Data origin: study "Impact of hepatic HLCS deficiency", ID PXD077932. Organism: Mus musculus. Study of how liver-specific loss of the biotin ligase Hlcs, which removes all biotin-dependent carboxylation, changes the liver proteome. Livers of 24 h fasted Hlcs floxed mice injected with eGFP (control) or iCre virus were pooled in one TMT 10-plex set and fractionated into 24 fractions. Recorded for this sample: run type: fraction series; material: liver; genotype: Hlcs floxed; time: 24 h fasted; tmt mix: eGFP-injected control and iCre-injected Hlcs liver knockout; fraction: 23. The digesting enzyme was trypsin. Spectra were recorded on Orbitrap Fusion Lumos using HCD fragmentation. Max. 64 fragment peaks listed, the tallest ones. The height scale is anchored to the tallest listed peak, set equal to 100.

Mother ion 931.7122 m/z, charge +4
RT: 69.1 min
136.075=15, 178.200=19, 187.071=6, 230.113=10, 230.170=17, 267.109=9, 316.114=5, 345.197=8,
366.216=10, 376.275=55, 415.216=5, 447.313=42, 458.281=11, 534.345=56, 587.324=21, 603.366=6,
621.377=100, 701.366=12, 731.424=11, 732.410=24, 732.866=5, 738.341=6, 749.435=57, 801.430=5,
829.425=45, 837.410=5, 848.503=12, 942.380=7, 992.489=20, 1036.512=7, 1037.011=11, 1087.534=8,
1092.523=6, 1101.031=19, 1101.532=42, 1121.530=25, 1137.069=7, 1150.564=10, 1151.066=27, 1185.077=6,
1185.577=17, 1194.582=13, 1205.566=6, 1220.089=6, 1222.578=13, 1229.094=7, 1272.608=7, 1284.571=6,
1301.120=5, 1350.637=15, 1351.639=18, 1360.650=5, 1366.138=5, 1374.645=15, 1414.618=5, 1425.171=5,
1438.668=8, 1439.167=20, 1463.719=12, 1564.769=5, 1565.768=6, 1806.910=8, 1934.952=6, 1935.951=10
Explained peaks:
ion	m/z
y1 +K[TMT6plex]	376.275
y2 +A	447.313
y3 +S	534.345
y4 +S	621.377
y5 +Q	749.435
y6 +V	848.503
b1 +[TMT6plex]-D	345.197
b2 +I	458.281
b3 +E	587.324
b4 +N	701.366
b5 +Q	829.425
b6 +Y	992.489
b7 +E	1121.530
b8 +T	1222.578
b9 +Q	1350.637
b10 +I	1463.719
b11 +T	1564.769
b14 +QIE	1934.952
b15^2 +H	1036.512
b16^2 +E	1101.031
b17^2 +V	1150.564
b23^2	1438.668
y4-H2O	603.366
y5-H2O	731.424
y5-NH3	732.410
y5-H2O^2	366.216
b16-NH3^2	1092.523
b18-H2O^2	1185.077
b18-NH3^2	1185.577
b19-NH3^2	1229.094
b20-NH3^2	1272.608
b21-NH3^2	1301.120
a5	801.430
a8	1194.582
internal-GQ[Deamidated]	187.071
internal-TQ	230.113
internal-EH	267.109
internal-GQ[Deamidated]E	316.114
immonium Y	136.075
whole tag	230.170
b15^2 isotope	1037.011
b16^2 isotope	1101.532
b17^2 isotope	1151.066
b9 isotope	1351.639
b23^2 isotope	1439.167
b11 isotope	1565.768
b14 isotope	1935.951
Likeliest peptide: [TMT6plex]-DIENQYETQITQIEHEVSSSGQ[Deamidated]EVQSSAK[TMT6plex]
Estimated confidence: moderate
Other contenders: [TMT6plex]-DIENQYETQITQ[Deamidated]IEHEVSSSGQEVQSSAK[TMT6plex] (very low)
Too few site-determining ions to place the modification firmly.